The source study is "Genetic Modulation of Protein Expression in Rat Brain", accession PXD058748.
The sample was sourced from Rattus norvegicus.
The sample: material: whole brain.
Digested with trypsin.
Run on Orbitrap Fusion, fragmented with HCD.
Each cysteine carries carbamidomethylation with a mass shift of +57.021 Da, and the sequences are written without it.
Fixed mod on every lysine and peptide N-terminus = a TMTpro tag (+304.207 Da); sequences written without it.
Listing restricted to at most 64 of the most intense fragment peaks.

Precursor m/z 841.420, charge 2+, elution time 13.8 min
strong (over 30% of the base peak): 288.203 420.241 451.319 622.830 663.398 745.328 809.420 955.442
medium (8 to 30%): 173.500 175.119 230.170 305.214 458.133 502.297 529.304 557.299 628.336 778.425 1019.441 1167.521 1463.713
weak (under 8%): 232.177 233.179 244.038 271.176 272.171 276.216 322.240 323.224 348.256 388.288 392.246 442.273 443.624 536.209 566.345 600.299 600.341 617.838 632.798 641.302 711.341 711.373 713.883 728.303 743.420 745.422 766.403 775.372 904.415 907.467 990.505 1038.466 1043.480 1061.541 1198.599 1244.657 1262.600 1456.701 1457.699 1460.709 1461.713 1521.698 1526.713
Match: DHAM[Oxidation]EDPDK
Posterior probability: 99%
Cleavages seen: 8 of 8; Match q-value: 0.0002; From protein: (E3-independent) E2 ubiquitin-conjugating enzyme (Ube2o, A0A8I6A0W6); Observed mass: 1680.825 Da
Fragment ions: 451.319 = y1, 566.345 = y2, 663.398 = y3, 778.425 = y4, 907.467 = y5, 1262.600 = y8, 420.241 = b1, 557.299 = b2, 628.336 = b3, 775.372 = b4, 904.415 = b5, 1019.441 = b6, 990.505 = y6-CH4SO, 1061.541 = y7-CH4SO, 1198.599 = y8-CH4SO, 711.373 = b4-CH4SO, 955.442 = b6-CH4SO, 1167.521 = b8-CH4SO, 392.246 = a1, 529.304 = a2, 600.341 = a3, 809.420 = p-CH4SO^2+, 305.214 = whole tag